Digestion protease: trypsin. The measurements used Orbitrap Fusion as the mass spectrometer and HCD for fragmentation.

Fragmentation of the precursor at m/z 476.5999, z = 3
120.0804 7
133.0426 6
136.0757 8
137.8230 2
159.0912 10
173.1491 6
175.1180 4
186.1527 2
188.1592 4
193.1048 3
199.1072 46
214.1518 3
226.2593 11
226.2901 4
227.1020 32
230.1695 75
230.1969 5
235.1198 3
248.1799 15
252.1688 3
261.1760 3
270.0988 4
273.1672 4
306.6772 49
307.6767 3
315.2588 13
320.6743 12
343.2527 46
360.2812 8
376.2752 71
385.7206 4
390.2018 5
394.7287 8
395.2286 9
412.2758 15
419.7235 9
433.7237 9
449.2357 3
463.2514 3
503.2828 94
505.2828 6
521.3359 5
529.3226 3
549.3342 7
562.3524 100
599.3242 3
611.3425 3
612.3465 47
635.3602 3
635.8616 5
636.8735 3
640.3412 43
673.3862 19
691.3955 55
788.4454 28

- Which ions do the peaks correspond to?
  133.0426 C(cam) immonium
159.0912 W immonium
199.1072 int(PE-28)
227.1020 int(PE)
230.1695 cleaved tag
235.1198 int(HP)
273.1672 y2-17^2
315.2588 a1
320.6743 b3^2
343.2527 b1
376.2752 y1
385.7206 y4-18^2
394.7287 y4^2
433.7237 b5^2
463.2514 y5^2
503.2828 b2
562.3524 y2
612.3465 a3
640.3412 b3
673.3862 y3-18
691.3955 y3
788.4454 y4

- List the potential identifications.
  (+229.16)-LC(+57.02)HPEWK(+229.16) [99%]

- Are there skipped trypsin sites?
  None present.

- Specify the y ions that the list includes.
  y1, y2, y3, y4 and y5.

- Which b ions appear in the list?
  b1, b2, b3 and b5.

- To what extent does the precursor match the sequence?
  Compared with the calculated m/z (476.6005), the error amounts to -1.3 ppm.